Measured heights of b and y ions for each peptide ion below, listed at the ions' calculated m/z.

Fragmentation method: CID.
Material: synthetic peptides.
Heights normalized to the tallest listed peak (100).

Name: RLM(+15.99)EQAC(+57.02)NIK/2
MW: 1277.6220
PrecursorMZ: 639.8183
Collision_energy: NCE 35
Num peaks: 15
260.197 22 y2
373.187 33 b6(2+)
374.240 22 y3
417.228 11 b3
510.223 11 b8(2+)
534.270 33 y4
546.270 33 b4
566.766 78 b9(2+)
605.308 22 y5
674.329 44 b5
733.366 22 y6
745.366 56 b6
905.397 44 b7
1019.440 89 b8
1132.524 100 b9

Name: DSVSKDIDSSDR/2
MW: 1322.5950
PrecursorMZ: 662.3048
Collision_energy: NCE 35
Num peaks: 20
203.066 3 b2
290.146 1 y2
302.135 9 b3
316.648 2 b6(2+)
377.178 1 y3
389.167 7 b4
430.703 8 b8(2+)
464.210 7 y4
468.225 13 y8(2+)
511.741 51 y9(2+)
561.275 40 y10(2+)
575.249 2 b11(2+)
579.237 6 y5
604.791 100 y11(2+)
632.289 1 b6
692.321 3 y6
807.348 2 y7
935.443 27 y8
1022.475 55 y9
1121.543 3 y10

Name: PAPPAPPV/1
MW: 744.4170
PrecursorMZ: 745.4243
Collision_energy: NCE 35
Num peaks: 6
266.150 3 b3
312.192 9 y3
434.240 11 b5
531.293 2 b6
577.334 100 y6
628.345 2 b7

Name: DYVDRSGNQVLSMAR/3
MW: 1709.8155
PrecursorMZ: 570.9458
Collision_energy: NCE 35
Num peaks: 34
175.119 3 y1
246.156 2 y2
279.098 18 b2
289.160 4 y5(2+)
338.694 2 y6(2+)
368.667 1 b6(2+)
377.197 10 y3
378.166 10 b3
397.177 2 b7(2+)
402.723 2 y7(2+)
454.199 4 b8(2+)
459.745 4 y8(2+)
464.229 59 y4
488.256 10 y9(2+)
493.193 6 b4
518.228 53 b9(2+)
531.772 9 y10(2+)
577.313 88 y5
609.822 11 y11(2+)
624.304 22 b11(2+)
649.294 6 b5
667.820 46 b12(2+)
676.381 22 y6
716.870 100 y13(2+)
733.341 4 b13(2+)
736.326 12 b6
768.859 6 b14(2+)
793.348 3 b7
798.402 4 y14(2+)
804.440 3 y7
907.390 3 b8
918.483 1 y8
1035.449 8 b9
1134.517 2 b10

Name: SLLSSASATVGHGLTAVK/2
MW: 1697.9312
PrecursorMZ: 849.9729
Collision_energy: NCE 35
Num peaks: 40
246.181 1 y2
314.207 3 b3
317.218 3 y3
401.239 3 b4
418.266 9 y4
488.271 2 b5
531.350 5 y5
559.309 4 b6
570.822 3 y12(2+)
588.372 27 y6
606.341 3 y13(2+)
641.344 3 b14(2+)
646.341 3 b7
649.857 10 y14(2+)
691.867 1 b15(2+)
693.373 27 y15(2+)
717.378 4 b8
725.430 27 y7
727.386 3 b16(2+)
749.915 30 y16(2+)
776.920 3 b17(2+)
782.452 100 y8
806.457 2 y17(2+)
818.425 7 b9
881.520 45 y9
917.494 3 b10
974.515 3 b11
982.568 68 y10
1053.605 40 y11
1111.574 20 b12
1140.637 72 y12
1168.596 5 b13
1211.674 26 y13
1281.680 18 b14
1298.706 17 y14
1382.727 8 b15
1385.738 19 y15
1453.765 11 b16
1498.822 3 y16
1552.833 24 b17

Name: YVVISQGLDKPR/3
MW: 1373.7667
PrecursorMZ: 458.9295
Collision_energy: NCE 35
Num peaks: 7
136.589 2 y2(2+)
263.139 11 b2
362.207 2 b3
450.749 3 y8(2+)
507.291 17 y9(2+)
556.825 100 y10(2+)
606.359 2 y11(2+)

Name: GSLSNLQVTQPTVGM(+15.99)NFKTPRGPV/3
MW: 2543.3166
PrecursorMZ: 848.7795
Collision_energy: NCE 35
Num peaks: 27
345.177 1 b4
459.220 2 b5
508.288 1 y9(2+)
525.314 4 y5
572.304 5 b6
581.805 1 y10(2+)
610.316 7 y11(2+)
626.362 5 y6
659.850 2 y12(2+)
700.362 2 b7
710.374 2 y13(2+)
754.457 3 y7
758.901 81 y14(2+)
799.431 10 b8
873.454 95 y16(2+)
900.479 3 b9
901.525 1 y8
922.988 71 y17(2+)
987.017 100 y18(2+)
1010.512 8 b19(2+)
1028.537 8 b10
1043.559 44 y19(2+)
1100.581 28 y20(2+)
1137.089 2 b21(2+)
1144.097 17 y21(2+)
1200.639 2 y22(2+)
1219.625 1 y11

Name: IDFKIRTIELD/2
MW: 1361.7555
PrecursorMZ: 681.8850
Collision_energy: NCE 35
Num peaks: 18
229.118 3 b2
247.129 4 y2
376.187 4 b3
494.303 6 b8(2+)
504.282 3 b4
558.824 32 b9(2+)
567.830 100 y9(2+)
590.303 2 y5
615.366 36 b10(2+)
617.366 7 b5
625.343 15 y10(2+)
746.404 18 y6
773.467 5 b6
859.488 27 y7
874.515 3 b7
987.583 20 y8
1116.641 12 b9
1134.652 3 y9

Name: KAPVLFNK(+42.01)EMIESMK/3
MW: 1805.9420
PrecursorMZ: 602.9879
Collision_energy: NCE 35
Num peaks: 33
200.139 3 b2
278.153 8 y2
304.160 3 y5(2+)
328.710 3 b6(2+)
365.185 31 y3
369.680 8 y6(2+)
385.732 4 b7(2+)
396.261 13 b4
434.201 3 y7(2+)
470.784 100 b8(2+)
494.228 43 y4
509.345 45 b5
519.254 22 y8(2+)
535.306 85 b9(2+)
576.275 33 y9(2+)
607.312 5 y5
649.810 69 y10(2+)
656.413 29 b6
657.368 45 b11(2+)
706.352 25 y11(2+)
721.889 19 b12(2+)
738.352 71 y6
755.886 3 y12(2+)
770.456 9 b7
804.412 22 y13(2+)
830.925 18 b14(2+)
839.931 4 y14(2+)
867.395 54 y7
940.561 6 b8
1037.501 7 y8
1069.604 7 b9
1151.543 4 y9
1200.645 1 b10

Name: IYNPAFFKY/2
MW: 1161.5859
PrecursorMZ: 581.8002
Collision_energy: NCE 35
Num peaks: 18
182.081 3 y1
277.155 26 b2
310.176 14 y2
386.705 1 y6(2+)
391.198 26 b3
443.727 11 y7(2+)
457.245 10 y3
491.263 4 b8(2+)
525.258 2 y8(2+)
559.287 8 b5
604.313 8 y4
675.350 2 y5
706.356 8 b6
772.403 84 y6
853.424 19 b7
886.446 100 y7
981.519 13 b8
1049.509 7 y8

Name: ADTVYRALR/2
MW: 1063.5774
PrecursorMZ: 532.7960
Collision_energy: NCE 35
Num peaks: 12
175.119 7 y1
187.071 4 b2
288.119 3 b3
339.706 1 y5(2+)
359.240 2 y3
389.240 2 y6(2+)
439.764 100 y7(2+)
515.341 3 y4
678.405 1 y5
706.352 1 b6
777.389 5 b7
890.473 11 b8

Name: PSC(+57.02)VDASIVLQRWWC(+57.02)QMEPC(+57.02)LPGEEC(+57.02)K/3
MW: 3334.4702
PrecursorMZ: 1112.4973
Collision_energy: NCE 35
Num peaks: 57
345.123 2 b3
416.697 2 y7(2+)
436.186 3 y3
444.191 5 b4
545.239 2 y9(2+)
559.218 15 b5
565.229 2 y4
609.760 1 y10(2+)
622.250 3 y5
630.255 6 b6
663.845 3 b12(2+)
717.287 2 b7
719.303 54 y6
739.310 1 y12(2+)
756.885 3 b13(2+)
819.325 4 y13(2+)
830.371 3 b8
832.387 6 y7
849.925 2 b14(2+)
912.365 8 y14(2+)
929.440 6 b9
929.940 10 b15(2+)
992.418 4 y8
993.969 16 b16(2+)
1005.404 5 y15(2+)
1042.524 6 b10
1059.490 21 b17(2+)
1083.455 19 y16(2+)
1089.470 100 y9
1124.011 11 b18(2+)
1147.484 10 y17(2+)
1170.582 6 b11
1172.537 4 b19(2+)
1204.026 8 y18(2+)
1218.513 16 y10
1252.552 4 b20(2+)
1253.560 40 y19(2+)
1309.095 33 b21(2+)
1310.102 45 y20(2+)
1326.683 9 b12
1349.553 6 y11
1353.618 23 y21(2+)
1357.621 3 b22(2+)
1386.132 2 b23(2+)
1389.137 28 y22(2+)
1446.650 29 y23(2+)
1450.653 7 b24(2+)
1477.612 3 y12
1496.185 13 y24(2+)
1512.763 6 b13
1515.174 7 b25(2+)
1576.200 2 y25(2+)
1619.716 8 y26(2+)
1637.643 7 y13
1698.842 7 b14
1823.722 2 y14
1858.873 1 b15